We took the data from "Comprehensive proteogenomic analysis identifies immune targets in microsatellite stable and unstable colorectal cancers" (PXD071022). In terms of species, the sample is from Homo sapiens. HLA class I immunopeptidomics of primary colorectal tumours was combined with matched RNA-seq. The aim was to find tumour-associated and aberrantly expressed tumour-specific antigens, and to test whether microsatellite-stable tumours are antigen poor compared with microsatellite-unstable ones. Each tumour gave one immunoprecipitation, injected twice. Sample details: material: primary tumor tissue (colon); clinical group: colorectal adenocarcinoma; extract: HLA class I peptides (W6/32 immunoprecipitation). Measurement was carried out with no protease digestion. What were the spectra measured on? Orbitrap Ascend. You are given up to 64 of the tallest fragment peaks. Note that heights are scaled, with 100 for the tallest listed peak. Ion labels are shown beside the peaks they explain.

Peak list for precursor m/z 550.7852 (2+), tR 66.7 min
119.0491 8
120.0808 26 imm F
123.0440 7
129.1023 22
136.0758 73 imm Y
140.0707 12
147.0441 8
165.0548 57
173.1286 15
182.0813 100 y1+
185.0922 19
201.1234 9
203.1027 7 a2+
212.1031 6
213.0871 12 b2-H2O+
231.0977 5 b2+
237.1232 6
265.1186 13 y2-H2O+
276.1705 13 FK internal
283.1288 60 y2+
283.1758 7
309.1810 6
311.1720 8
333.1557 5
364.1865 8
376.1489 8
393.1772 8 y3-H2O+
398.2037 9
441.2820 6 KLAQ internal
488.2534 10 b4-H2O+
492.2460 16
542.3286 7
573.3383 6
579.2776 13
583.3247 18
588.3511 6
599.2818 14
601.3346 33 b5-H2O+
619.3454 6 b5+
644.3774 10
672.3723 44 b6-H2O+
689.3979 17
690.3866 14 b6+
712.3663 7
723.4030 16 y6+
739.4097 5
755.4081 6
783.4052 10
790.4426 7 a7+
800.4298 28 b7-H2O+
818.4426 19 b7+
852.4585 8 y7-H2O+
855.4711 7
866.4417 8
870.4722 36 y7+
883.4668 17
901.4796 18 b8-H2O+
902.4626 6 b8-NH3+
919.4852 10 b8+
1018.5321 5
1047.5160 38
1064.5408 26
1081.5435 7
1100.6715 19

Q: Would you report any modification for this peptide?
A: The answer is no.

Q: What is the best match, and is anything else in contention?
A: ETFKLAQTY (99%)

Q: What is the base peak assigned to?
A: m/z 182.0813 is assigned as y1+, that is, the last residue (Y), charge 1+.

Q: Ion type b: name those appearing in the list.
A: b2, b5, b6, b7 and b8.

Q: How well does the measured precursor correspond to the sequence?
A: theoretical_mz=550.7848; error=+0.8 ppm.

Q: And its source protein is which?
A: Amyloid protein-binding protein 2 (APPBP2, Q92624), residues 184 to 192.